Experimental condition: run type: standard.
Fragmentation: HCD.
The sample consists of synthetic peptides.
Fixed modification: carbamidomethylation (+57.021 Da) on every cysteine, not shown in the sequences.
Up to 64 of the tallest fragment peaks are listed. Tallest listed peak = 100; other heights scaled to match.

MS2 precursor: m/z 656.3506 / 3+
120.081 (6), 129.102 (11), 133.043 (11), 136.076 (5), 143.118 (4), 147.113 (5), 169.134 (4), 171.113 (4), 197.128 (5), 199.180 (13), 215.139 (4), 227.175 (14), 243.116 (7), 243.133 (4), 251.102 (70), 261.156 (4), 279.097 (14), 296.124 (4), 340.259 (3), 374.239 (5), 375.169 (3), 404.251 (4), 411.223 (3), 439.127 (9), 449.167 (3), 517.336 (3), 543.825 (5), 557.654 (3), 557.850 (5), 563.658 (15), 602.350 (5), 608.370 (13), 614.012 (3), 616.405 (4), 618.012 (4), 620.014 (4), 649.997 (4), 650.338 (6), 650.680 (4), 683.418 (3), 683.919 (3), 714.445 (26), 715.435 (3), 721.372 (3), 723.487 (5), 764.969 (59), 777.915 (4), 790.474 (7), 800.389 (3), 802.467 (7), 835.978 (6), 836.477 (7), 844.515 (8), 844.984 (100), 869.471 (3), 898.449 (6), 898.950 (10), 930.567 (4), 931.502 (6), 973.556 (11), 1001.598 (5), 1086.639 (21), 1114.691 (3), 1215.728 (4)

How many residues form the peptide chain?
Peptide length = 17 residues.

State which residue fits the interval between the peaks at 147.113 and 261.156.
Gap: 114.043 | Match: asparagine (N) | Residue mass: 114.043

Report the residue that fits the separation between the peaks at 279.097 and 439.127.
The gap comes to 160.030. The residue that fits is cysteine (C) with carbamidomethylation, residue mass 160.031.

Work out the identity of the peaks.
129.10 y1-H2O; 133.04 Imm-C(cam); 136.08 Imm-Y; 147.11 y1; 197.13 int TL-H2O; 199.18 int LL-CO; 215.14 int TL; 227.18 int LL; 251.10 a2; 261.16 y2; 279.10 b2; 374.24 y3; 375.17 int CTL; 439.13 b3; 557.85 y10++; 563.66 y15+++; 602.35 y5; 608.37 y11++; 618.01 y16+++; 650.68 prec-NH3+++; 714.45 y13++; 715.44 y6; 764.97 y14++; 802.47 y7; 835.98 y15-H2O++; 836.48 y15-NH3++; 844.98 y15++; 930.57 y8; 1001.60 y9; 1114.69 y10; 1215.73 y11

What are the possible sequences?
{"DYCTLVTIAKSLLDLNK": 0.90}